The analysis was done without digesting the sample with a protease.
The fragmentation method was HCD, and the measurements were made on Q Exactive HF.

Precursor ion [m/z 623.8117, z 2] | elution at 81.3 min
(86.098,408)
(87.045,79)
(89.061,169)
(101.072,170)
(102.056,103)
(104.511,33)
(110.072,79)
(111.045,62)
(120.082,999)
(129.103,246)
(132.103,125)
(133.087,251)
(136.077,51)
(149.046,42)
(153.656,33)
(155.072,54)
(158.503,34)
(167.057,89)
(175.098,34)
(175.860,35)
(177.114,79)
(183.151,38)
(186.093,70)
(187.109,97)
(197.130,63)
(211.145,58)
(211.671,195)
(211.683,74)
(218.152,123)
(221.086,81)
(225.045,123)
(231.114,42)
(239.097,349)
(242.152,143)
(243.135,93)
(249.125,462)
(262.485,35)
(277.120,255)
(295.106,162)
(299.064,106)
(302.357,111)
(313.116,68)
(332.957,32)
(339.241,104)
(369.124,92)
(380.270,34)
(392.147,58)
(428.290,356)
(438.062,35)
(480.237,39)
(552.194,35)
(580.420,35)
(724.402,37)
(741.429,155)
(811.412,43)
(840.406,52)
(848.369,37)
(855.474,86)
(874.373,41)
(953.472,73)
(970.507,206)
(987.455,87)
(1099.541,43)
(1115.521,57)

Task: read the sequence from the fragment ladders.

The neutral mass is 1245.609 Da for the 2+ precursor at m/z 623.8117.

We read the y series from the C-terminus, starting from water plus a proton (19.018):
y1 132.103: +113.085 = L/I
y? 741.429: +609.326 = a gap, not read here
y? 855.474: +114.045 = N
y? 970.507: +115.033 = D
y? 1099.541: +129.034 = E
Beyond the last y ion, up to the whole peptide (MH+): 147.08 = F

From the N-terminus, the b series, with one proton (1.007) as its origin:
b2 277.120: +276.113 = a gap, perhaps E + F
b3 392.147: +115.027 = D
b? 874.373: +482.226 = a gap, not read here
b? 987.455: +113.082 = L/I
b? 1115.521: +128.066 = Q
Step from the final b ion to the whole peptide (MH+ - H2O): 113.08 = L/I

b 874.373 plus y 741.429 differs from the neutral mass plus two protons by 368.18 = a gap, not read here

The steps fix FEDN[gap 368.18]LQL, where a mass stands for residues that they leave open. L is written for L/I.

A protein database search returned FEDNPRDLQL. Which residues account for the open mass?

Gap 368.18 -> PRD (368.181)
The whole peptide comes to 1245.599 Da, against 1245.609 measured.

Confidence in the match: confident
Assigned peaks: 132.103 [y1], 741.429 [y6], 855.474 [y7], 970.507 [y8], 1099.541 [y9], 277.120 [b2], 392.147 [b3], 874.373 [b7], 987.455 [b8], 1115.521 [b9], 242.152 [y2-H2O], 243.135 [y2-NH3], 724.402 [y6-NH3], 953.472 [y8-NH3], 249.125 [a2], 86.098 [L/I immonium], 101.072 [Q immonium], 102.056 [E immonium], 120.082 [F immonium]